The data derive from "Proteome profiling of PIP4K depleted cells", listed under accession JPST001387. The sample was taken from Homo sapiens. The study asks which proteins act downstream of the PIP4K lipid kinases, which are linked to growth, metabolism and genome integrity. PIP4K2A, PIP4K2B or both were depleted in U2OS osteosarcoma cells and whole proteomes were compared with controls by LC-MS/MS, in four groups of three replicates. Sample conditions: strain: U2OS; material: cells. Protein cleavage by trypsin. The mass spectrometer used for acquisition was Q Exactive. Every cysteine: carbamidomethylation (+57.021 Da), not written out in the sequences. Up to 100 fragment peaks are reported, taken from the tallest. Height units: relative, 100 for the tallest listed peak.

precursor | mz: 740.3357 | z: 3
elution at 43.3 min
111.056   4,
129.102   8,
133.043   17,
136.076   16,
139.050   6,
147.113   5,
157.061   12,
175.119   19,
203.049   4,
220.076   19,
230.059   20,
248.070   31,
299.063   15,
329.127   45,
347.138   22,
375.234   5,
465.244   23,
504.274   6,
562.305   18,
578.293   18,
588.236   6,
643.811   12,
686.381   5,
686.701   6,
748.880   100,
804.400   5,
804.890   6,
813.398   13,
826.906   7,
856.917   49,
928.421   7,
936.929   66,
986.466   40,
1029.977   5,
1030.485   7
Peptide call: CSVCSEPIMPEPGRDETVR (high)
Modifications: only the fixed ones; Elemental formula: C89H147N27O33S3; Monoisotopic mass: 2217.9817 Da; Precursor error: +1.6 ppm; Explained intensity: 83%; Bonds covered: 12 of 18; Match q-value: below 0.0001; From protein: Zyxin (ZYX, Q15942); Order not fixed by the main ion series: P7-I8, P10-E11, P12-D15, T17-V18
Fragment matches: y13 2+ = 748.880, y16 2+ = 936.929, y15 2+ = 856.917, b3-H2O = 329.127, y17 2+ = 986.466, b2 = 248.070, y8 2+ = 465.244, b3 = 347.138, b2-H2O = 230.059, a2 = 220.076, y1 = 175.119, y10 2+ = 578.293, a1 = 133.043, y14 2+ = 813.398, y11 2+ = 643.811, y18 2+ M+1 = 1030.485, y16-NH3 2+ = 928.421, y4 = 504.274, y14-NH3 2+ = 804.890, y3 = 375.234, y14-H2O 2+ = 804.400, y18 2+ = 1029.977